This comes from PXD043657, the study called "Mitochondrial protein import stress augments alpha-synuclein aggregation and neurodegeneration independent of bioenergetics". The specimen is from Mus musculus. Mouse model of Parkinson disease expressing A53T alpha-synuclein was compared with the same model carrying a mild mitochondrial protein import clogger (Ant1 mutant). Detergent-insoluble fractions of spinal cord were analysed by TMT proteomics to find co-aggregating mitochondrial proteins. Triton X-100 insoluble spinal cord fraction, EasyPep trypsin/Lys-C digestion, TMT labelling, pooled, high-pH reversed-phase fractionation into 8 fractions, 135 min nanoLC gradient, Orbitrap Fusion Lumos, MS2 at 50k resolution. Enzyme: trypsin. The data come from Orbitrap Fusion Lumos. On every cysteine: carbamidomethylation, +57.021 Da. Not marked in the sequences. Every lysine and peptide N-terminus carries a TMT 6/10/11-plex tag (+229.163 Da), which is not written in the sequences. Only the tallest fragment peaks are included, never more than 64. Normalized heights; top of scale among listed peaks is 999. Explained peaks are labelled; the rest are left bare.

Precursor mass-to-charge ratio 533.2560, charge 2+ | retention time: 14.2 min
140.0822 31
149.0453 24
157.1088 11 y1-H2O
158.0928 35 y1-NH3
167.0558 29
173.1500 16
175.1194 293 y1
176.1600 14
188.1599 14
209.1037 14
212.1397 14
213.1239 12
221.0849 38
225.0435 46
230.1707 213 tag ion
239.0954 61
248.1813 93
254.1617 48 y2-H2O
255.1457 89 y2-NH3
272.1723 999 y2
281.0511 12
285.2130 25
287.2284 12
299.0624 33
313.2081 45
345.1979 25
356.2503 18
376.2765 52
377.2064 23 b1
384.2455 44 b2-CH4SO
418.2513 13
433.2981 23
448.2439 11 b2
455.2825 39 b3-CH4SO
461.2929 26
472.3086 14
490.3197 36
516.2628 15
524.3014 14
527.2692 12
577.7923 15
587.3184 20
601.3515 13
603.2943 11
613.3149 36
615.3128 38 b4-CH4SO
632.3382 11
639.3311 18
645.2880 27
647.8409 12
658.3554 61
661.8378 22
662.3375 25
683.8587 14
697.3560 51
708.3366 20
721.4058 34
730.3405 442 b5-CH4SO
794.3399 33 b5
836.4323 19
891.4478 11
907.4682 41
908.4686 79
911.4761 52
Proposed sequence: M(+15.99)AACDPR - 0.95
Formula: C39[13C]4H73N12[15N]O14S2; Matched intensity: 63%; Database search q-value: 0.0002; Cleavage: one end was not made by the enzyme